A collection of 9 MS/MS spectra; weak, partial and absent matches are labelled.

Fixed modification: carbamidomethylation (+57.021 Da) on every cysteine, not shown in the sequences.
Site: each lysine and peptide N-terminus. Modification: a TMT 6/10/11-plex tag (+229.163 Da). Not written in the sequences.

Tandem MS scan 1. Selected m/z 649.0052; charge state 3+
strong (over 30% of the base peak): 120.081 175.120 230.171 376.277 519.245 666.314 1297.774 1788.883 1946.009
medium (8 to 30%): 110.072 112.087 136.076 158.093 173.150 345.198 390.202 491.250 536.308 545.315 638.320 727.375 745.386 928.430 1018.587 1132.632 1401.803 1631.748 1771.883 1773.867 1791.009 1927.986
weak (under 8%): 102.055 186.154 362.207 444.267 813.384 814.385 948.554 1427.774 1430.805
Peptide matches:
1. CEFFNAGGSVKDR (prob. 99%)
Mass error: +0.4 ppm | Intensity explained: 46% | Protein: Cystathionine beta-synthase (CBS, P35520)
Fragment matches:
102.06  immonium E
112.09  immonium R-NH3
120.08  immonium F
158.09  y(1)-NH3
175.12  y(1)
230.17  intact tag
362.21  a(1)
390.20  b(1)
491.25  a(2)
519.25  b(2)
638.32  a(3)
666.31  b(3)
813.38  b(4)
814.39  b(4)+i
1018.59  y(8)
1132.63  y(9)

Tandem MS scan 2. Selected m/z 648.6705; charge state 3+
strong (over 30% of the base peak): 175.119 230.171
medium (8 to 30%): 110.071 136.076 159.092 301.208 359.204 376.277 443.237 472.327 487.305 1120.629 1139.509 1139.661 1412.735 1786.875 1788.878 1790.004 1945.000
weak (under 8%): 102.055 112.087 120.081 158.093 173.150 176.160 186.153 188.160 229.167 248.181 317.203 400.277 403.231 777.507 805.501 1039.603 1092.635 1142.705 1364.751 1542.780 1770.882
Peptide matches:
1. SMKPSMYEELDR (prob. 99%)
Mass error: -0.1 ppm | Intensity explained: 46% | Protein: Jerky protein homolog-like (JRKL, Q9Y4A0)
Fragment matches:
102.06  immonium E
112.09  immonium R-NH3
136.08  immonium Y
158.09  y(1)-NH3
175.12  y(1)
230.17  intact tag
317.20  b(1)
403.23  y(3)
777.51  a(3)
805.50  b(3)
1092.64  a(6)
1120.63  b(6)
1139.51  y(9)
1412.74  b(8)

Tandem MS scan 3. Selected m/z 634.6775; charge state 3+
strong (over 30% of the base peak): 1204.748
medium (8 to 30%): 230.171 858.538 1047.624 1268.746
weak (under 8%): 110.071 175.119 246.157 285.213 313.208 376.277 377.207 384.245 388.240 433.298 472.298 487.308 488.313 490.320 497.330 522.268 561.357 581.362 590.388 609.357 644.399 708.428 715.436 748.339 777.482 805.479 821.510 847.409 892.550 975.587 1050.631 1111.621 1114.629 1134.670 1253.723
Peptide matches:
1. LEHPVLHVSWNDAR (prob. 90%)
Mass error: -0.2 ppm | Intensity explained: 20% | Protein: Inactive C-alpha-formylglycine-generating enzyme 2 (SUMF2, Q8NBJ7)
Fragment matches:
110.07  immonium H
175.12  y(1)
230.17  intact tag
246.16  y(2)
472.30  b(2)
581.36  a(3)
609.36  b(3)
748.34  y(6)
777.48  a(5)
805.48  b(5)
847.41  y(7)

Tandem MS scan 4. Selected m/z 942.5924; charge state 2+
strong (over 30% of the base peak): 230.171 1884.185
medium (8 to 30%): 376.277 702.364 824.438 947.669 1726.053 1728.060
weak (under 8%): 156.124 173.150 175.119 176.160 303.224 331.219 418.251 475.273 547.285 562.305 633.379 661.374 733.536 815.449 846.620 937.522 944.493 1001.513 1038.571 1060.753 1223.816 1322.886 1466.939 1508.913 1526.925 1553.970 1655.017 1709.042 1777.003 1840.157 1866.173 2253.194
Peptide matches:
1. TSGSVYITLKK (prob. 99%)
Mass error: +0.1 ppm | Intensity explained: 72% | Protein: Signal recognition particle 14 kDa protein (SRP14, P37108)
Fragment matches:
230.17  intact tag
303.22  a(1)
331.22  b(1)
376.28  y(1)
418.25  b(2)
475.27  b(3)
562.31  b(4)
633.38  a(5)
661.37  b(5)
733.54  y(2)
824.44  b(6)
846.62  y(3)
937.52  b(7)
947.67  y(4)
1038.57  b(8)
1060.75  y(5)
1223.82  y(6)
1322.89  y(7)
1466.94  y(9)
1508.91  b(10)
1553.97  y(10)
1884.19  prec

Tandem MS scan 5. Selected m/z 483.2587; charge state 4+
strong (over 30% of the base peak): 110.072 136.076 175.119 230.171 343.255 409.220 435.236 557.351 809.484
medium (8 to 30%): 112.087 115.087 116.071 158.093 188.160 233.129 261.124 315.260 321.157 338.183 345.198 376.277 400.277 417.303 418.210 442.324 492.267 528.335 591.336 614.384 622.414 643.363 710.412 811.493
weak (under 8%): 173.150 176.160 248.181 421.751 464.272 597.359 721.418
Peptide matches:
1. LAQDPYRLGHDPYR (prob. 80%)
2. LGHDPYRLTPDPYR isolated at M+1 (prob. 10%)
Another sequence also explains some of the peaks.
Fragment matches for the leading candidate:
110.07  immonium H
112.09  immonium R-NH3
136.08  immonium Y
158.09  y(1)-NH3
175.12  y(1)
230.17  intact tag
315.26  a(1)
321.16  y(2)-NH3
338.18  y(2)
343.26  b(1)
418.21  y(3)-NH3
435.24  y(3)
464.27  int RLGH

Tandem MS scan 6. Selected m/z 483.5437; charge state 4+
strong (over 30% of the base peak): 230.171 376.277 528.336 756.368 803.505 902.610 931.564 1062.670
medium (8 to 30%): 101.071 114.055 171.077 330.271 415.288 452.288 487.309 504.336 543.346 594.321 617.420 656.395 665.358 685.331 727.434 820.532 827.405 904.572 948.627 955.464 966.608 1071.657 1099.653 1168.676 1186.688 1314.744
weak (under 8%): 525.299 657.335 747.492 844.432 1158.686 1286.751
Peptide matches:
1. ESKQPASQLQK (prob. 99%)
Mass error: +0.0 ppm | Intensity explained: 45% | Protein: MICOS complex subunit MIC60 (IMMT, Q16891)
Fragment matches:
101.07  immonium Q
230.17  intact tag
376.28  y(1)
487.31  y(2)-NH3
504.34  y(2)
617.42  y(3)
803.51  b(3)
931.56  b(4)
1071.66  a(6)
1099.65  b(6)
1158.69  a(7)
1168.68  b(7)-H2O
1186.69  b(7)
1286.75  a(8)
1314.74  b(8)

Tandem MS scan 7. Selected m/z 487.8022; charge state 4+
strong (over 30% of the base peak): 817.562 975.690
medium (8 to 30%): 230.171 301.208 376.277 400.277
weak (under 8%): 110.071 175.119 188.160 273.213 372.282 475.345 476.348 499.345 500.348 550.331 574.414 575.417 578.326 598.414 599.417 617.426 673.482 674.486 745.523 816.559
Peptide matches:
1. AVLQSHKNGVALPR (prob. 60%)
Fragment matches:
110.07  immonium H
175.12  y(1)
230.17  intact tag
273.21  a(1)
301.21  b(1)
372.28  a(2)
400.28  b(2)

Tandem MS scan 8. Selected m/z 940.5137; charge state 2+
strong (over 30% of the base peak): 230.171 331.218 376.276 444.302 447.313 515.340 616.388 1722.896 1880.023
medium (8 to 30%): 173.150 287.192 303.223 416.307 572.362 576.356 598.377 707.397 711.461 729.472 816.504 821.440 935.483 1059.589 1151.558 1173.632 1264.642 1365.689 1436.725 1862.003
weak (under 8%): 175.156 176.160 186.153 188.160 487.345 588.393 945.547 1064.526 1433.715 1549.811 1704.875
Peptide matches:
1. TLATLSENNMEAK (prob. 99%)
Mass error: +0.1 ppm | Intensity explained: 86% | Protein: Large ribosomal subunit protein mL46 (MRPL46, Q9H2W6)
Fragment matches:
230.17  intact tag
303.22  a(1)
331.22  b(1)
376.28  y(1)
416.31  a(2)
444.30  b(2)
447.31  y(2)
487.35  a(3)
515.34  b(3)
576.36  y(3)
588.39  a(4)
598.38  b(4)-H2O
616.39  b(4)
707.40  y(4)
711.46  b(5)-H2O
729.47  b(5)
816.50  b(6)
821.44  y(5)
935.48  y(6)
945.55  b(7)
1059.59  b(8)
1064.53  y(7)
1151.56  y(8)
1173.63  b(9)
1264.64  y(9)
1365.69  y(10)
1433.72  b(11)
1436.73  y(11)
1549.81  y(12)
1880.02  prec

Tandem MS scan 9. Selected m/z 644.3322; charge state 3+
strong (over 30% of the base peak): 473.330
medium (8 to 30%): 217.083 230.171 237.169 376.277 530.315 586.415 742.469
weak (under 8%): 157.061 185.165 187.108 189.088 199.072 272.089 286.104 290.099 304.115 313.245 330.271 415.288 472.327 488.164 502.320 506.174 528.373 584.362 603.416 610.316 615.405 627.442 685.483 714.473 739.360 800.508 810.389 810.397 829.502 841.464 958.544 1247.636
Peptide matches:
1. HQDEAVVLSYVNGDR (prob. 90%)
Mass error: +0.0 ppm | Intensity explained: 9% | Protein: Cation-independent mannose-6-phosphate receptor (IGF2R, P11717)
Fragment matches:
230.17  intact tag
610.32  b(3)
739.36  b(4)
810.39  y(7)
810.40  b(5)

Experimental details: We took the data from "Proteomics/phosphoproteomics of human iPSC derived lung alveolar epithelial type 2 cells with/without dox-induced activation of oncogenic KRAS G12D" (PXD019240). The material is from Homo sapiens. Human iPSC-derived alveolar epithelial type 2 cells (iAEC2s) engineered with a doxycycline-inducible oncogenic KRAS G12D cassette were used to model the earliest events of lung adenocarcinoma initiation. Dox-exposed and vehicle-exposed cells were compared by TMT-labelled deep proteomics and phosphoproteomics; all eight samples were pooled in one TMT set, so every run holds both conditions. The digestion used trypsin. MS/MS acquired on Q Exactive HF-X. These are deconvoluted peaks, so an ion of higher charge, the precursor included, can appear at its 1+ m/z.